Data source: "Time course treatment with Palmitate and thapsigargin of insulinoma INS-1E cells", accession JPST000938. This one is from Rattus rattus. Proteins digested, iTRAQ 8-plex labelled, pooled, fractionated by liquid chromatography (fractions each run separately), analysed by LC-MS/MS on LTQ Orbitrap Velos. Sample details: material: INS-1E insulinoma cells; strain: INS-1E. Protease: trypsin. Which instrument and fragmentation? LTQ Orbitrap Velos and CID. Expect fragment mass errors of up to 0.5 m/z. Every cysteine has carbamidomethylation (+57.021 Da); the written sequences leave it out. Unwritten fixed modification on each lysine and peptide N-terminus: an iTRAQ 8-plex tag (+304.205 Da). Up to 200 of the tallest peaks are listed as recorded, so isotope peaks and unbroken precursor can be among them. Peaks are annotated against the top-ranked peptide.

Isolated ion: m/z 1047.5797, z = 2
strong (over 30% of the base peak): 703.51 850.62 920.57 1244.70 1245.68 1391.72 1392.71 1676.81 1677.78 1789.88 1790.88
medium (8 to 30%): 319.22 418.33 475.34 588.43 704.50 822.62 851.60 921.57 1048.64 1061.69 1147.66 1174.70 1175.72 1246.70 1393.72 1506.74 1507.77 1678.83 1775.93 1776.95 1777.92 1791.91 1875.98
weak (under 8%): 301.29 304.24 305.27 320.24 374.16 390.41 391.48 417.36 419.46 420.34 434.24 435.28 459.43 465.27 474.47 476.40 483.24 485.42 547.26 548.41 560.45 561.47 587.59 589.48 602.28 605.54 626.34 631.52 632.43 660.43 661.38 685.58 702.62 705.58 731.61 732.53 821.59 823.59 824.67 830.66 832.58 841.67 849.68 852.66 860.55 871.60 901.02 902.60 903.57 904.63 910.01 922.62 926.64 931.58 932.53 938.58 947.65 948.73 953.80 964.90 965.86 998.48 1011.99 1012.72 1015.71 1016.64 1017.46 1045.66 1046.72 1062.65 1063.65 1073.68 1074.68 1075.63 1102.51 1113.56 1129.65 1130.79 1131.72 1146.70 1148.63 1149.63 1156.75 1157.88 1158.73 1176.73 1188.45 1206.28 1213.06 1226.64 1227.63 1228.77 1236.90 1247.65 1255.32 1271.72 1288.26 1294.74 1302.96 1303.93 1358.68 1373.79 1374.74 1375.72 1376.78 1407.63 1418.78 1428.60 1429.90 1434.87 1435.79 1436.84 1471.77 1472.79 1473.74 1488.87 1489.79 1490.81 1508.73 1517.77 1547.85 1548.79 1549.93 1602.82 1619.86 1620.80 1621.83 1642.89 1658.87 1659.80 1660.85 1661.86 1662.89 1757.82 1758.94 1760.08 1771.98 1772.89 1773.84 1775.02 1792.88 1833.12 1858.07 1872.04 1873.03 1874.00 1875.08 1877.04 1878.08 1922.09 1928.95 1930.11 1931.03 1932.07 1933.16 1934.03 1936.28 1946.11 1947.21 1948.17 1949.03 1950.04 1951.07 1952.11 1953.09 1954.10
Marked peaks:
319.22 → y3
434.24 → y4
547.26 → y5
660.43 → y6
920.57 → y8
1147.66 → y10
1244.70 → y11
1391.72 → y12
1506.74 → y13
1619.86 → y14
1676.81 → y15
418.33 → b1
475.34 → b2
588.43 → b3
703.51 → b4
850.62 → b5
947.65 → b6
1061.69 → b7
1174.70 → b8
1434.87 → b10
1547.85 → b11
1660.85 → b12
1775.93 → b13
903.57 → y8-NH3
1227.63 → y11-NH3
1373.79 → y12-H2O
1374.74 → y12-NH3
1489.79 → y13-NH3
1659.80 → y15-NH3
390.41 → a1
560.45 → a3
822.62 → a5
1146.70 → a8
419.46 → b1 13C
435.28 → y4 13C
476.40 → b2 13C
548.41 → y5 13C
589.48 → b3 13C
704.50 → b4 13C
851.60 → b5 13C
904.63 → y8-NH3 13C
921.57 → y8 13C
948.73 → b6 13C
1062.65 → b7 13C
1148.63 → y10 13C
1175.72 → b8 13C
1245.68 → y11 13C
1375.72 → y12-NH3 13C
1392.71 → y12 13C
1435.79 → b10 13C
1490.81 → y13-NH3 13C
1507.77 → y13 13C
1548.79 → b11 13C
1620.80 → y14 13C
1661.86 → b12 13C
1677.78 → y15 13C
1776.95 → b13 13C
Assignment: LGLDFPNLPYLIDGSR
Probability correct: 99%
Modified residues: only the fixed ones | Precursor error: -0.7 ppm | Matched intensity: 71% | Backbone bonds with an ion: 12 of 15 | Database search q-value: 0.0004 | Precursor neutral mass: 2093.145 Da | Order not shown by the fragments: P9-Y10, G14-R16